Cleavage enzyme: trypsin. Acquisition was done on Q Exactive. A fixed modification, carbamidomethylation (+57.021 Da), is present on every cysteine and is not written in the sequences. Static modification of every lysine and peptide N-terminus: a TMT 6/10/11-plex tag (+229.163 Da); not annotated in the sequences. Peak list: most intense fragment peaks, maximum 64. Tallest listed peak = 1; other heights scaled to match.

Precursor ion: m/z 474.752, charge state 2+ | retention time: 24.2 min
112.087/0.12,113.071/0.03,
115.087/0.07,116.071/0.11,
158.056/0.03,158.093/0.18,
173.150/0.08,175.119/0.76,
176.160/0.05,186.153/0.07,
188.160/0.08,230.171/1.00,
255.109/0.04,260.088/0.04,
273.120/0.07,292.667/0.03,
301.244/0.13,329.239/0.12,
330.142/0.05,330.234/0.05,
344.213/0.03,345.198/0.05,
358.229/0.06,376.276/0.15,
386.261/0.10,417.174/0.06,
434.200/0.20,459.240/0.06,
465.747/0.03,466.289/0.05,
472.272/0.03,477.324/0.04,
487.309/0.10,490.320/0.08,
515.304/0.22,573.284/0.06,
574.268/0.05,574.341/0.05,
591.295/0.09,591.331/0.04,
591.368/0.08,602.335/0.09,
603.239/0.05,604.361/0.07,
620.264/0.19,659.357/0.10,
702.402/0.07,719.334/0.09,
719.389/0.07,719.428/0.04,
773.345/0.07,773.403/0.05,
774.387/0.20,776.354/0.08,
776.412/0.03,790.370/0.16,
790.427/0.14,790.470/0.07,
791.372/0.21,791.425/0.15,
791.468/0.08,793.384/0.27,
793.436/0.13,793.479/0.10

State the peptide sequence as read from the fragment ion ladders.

Precursor record: m/z 474.752 | charge 2+ | neutral mass 947.489 Da.

Series: y; read from: C-terminus; start: water plus a proton (19.018):
y1 175.119: +156.101 = R
y ion 434.200: +259.081 = a mass that would fit C(+57.02) + V, or M + Q
y ion 620.264: +186.064 = a mass that would fit W, or A + D, or E + G
Delta (MH+ - last y): 328.23 = V with the terminal +229.16

b ladder, starting at 1.007 for a proton, read from the N-terminus:
b1 329.239: +328.232 = V with the terminal +229.16
b2 386.261: +57.022 = G
b3 515.304: +129.043 = E
b4 602.335: +87.031 = S
b5 659.357: +57.022 = G
b6 774.387: +115.030 = D
Final b -> MH+ less water: 156.10 = R

The match is VGESGDR (calculated mass 947.488 Da).

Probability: 98%
Assigned peaks: 112.087 is Imm-R-NH3; 158.093 is y1-NH3; 175.119 is y1; 230.171 is cleaved tag; 260.088 is int(SGD); 273.120 is y2-NH3; 301.244 is a1; 329.239 is b1; 330.142 is y3-NH3; 386.261 is b2; 417.174 is y4-NH3; 434.200 is y4; 465.747 is p-H2O^2; 487.309 is a3; 515.304 is b3; 574.341 is a4; 602.335 is b4; 603.239 is y6-NH3; 620.264 is y6; 659.357 is b5; 774.387 is b6